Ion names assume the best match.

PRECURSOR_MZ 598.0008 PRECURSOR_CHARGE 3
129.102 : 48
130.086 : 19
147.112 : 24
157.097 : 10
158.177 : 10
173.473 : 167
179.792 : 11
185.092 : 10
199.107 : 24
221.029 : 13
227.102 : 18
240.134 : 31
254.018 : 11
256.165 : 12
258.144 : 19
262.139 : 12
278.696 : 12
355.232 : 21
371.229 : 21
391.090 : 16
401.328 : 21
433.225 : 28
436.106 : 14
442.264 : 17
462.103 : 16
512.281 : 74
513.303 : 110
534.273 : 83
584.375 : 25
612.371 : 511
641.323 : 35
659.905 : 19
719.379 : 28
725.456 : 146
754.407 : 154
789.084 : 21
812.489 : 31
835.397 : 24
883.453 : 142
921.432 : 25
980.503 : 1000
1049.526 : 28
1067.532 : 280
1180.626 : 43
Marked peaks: 147.112 [y1+ +K], 262.139 [y2+ +D], 512.281 [y4+ +HL], 641.323 [y5+ +E], 754.407 [y6+ +L], 883.453 [y7+ +E], 980.503 [y8+ +P], 1067.532 [y9+ +S], 534.273 [y9++], 1180.626 [y10+ +I], 258.144 [b2+ +KE], 371.229 [b3+ +I], 442.264 [b4+ +A], 513.303 [b5+ +A], 612.371 [b6+ +V], 725.456 [b7+ +I], 812.489 [b8+ +S], 129.102 [y1-H2O+], 130.086 [y1-NH3+], 433.225 [y7-H2O++], 1049.526 [y9-H2O+], 240.134 [b2-H2O+], 584.375 [a6+], 157.097 [internal SP-CO], 185.092 [internal SP], 199.107 [internal PE-CO], 227.102 [internal PE], 256.165 [internal IAA], 355.232 [internal IAAV]
Candidates, best first:
1. KEIAAVISPELEHLDK [99%]
Chemical formula: C80H134N20O26
Monoisotopic mass: 1790.9778 Da
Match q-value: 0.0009
From protein: E3 ubiquitin-protein ligase RNF213 (RNF213, Q63HN8)
Protein positions: 4679-4694
Organism: Homo sapiens
Neutral mass: 1790.981 Da

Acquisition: Sample: Homo sapiens. Sample conditions: material: B lymphoblastoid cells (EBV-transformed), HLA-DQ8 immunopurified peptides; extract: anti-HLA-DQ immunoaffinity, acid elution. Enzyme: none (no digestion step). The instrument was Orbitrap Fusion.